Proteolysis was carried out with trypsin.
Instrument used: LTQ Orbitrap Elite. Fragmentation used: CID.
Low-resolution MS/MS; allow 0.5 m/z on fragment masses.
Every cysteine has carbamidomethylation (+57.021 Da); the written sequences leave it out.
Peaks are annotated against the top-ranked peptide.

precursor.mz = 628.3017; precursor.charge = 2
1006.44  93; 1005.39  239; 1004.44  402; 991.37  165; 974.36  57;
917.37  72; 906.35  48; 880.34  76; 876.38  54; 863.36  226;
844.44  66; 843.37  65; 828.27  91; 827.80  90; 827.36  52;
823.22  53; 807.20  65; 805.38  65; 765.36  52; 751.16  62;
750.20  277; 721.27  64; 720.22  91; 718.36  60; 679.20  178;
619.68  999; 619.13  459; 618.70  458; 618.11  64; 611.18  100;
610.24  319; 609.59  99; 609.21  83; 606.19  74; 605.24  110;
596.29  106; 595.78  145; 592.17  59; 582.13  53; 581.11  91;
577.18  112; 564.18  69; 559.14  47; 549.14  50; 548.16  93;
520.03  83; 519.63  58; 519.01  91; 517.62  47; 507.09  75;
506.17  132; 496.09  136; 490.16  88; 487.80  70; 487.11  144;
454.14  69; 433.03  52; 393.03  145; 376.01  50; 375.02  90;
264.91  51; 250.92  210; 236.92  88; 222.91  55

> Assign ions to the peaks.
433.03 y4, 548.16 y5, 679.20 y6, 750.20 y7, 863.36 y8, 991.37 y9, 496.09 y9²⁺, 264.91 b2, 393.03 b3, 506.17 b4, 577.18 b5, 823.22 b7, 880.34 b8, 974.36 y9-NH3, 375.02 b3-H2O, 559.14 b5-H2O, 805.38 b7-H2O, 236.92 a2, 619.68 parent-H2O²⁺, 751.16 y7 isotope

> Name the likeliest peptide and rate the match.
TYQIAMDGTQK
Est. probability: 99%

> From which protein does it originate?
D-mannonate oxidoreductase (A4A59_00535, A0A154ILV9, Rhizobium leguminosarum), residues 367 to 377 (not unique: other genes encoding it, 21).

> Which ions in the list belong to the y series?
y4, y5, y6, y7, y8 and y9.